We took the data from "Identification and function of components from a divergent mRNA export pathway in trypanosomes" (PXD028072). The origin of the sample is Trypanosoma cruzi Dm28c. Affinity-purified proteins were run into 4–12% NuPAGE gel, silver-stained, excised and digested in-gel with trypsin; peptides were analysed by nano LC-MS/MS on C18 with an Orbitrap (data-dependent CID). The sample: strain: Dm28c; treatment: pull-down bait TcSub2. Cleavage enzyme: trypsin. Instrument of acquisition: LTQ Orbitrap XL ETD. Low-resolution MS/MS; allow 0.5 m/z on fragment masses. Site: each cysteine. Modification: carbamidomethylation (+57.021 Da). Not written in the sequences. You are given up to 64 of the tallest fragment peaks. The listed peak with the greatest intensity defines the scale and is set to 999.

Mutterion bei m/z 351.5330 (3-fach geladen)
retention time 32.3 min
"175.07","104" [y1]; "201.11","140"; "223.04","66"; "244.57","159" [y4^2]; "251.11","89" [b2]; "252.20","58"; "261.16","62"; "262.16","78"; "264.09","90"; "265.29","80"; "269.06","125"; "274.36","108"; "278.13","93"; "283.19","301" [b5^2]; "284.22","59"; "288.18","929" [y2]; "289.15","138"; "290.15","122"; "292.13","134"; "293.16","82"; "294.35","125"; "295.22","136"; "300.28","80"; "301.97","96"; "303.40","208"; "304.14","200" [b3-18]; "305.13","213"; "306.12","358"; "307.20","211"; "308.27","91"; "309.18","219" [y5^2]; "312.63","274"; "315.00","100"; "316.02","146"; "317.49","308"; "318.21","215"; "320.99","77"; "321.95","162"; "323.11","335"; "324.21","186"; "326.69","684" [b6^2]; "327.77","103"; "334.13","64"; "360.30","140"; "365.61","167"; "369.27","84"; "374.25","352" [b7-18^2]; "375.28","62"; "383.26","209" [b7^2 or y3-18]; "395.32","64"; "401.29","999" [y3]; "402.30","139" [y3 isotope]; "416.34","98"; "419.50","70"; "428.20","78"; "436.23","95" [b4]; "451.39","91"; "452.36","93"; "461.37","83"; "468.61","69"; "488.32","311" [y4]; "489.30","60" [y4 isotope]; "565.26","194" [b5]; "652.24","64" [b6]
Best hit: LHANESLLR
How sure: confident
Alternative assignments: -
Modifications: none
Calculated mass: 1051.5774 Da
Precursor mass error: -0.3 ppm
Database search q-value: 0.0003
Precursor neutral mass: 1051.577 Da